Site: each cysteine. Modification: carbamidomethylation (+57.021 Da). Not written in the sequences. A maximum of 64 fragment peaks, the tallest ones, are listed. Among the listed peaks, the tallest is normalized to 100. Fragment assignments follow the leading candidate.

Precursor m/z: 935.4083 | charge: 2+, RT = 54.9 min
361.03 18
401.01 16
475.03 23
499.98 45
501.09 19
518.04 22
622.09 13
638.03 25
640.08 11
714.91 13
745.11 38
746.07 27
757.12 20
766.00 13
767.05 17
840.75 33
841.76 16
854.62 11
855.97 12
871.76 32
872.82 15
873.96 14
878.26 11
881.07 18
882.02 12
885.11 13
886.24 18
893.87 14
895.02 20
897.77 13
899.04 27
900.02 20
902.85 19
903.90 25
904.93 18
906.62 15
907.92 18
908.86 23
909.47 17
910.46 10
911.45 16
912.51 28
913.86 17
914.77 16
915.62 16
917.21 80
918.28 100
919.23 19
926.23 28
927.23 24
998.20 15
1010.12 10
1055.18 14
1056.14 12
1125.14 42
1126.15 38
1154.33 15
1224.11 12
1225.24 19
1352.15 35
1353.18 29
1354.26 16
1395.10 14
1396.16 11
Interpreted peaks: 361.03 (y2); 401.01 (b3-H2O); 475.03 (y3); 499.98 (b4-H2O); 501.09 (b4-H2O M+1); 518.04 (b4); 638.03 (y4); 745.11 (b6); 766.00 (y5); 840.75 (y13^2+); 881.07 (y6); 882.02 (y6 M+1); 926.23 (prec-H2O^2+); 1010.12 (y7); 1125.14 (y8); 1126.15 (y8 M+1)
Leading candidate: [+42.0106]-M[+15.9949]QTVQVDEDQYNWR
Estimated probability: 0.99
Modified residues: acetylation on the N-terminus and oxidation on M1 | Explained intensity: 29% | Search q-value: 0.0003 | Order taken from the database: Q2-V4, Q5-V6, W13-R14

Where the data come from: Enzyme used for proteolysis: trypsin. Fragmentation: CID. The fragment scans are low resolution (about ±0.5 m/z).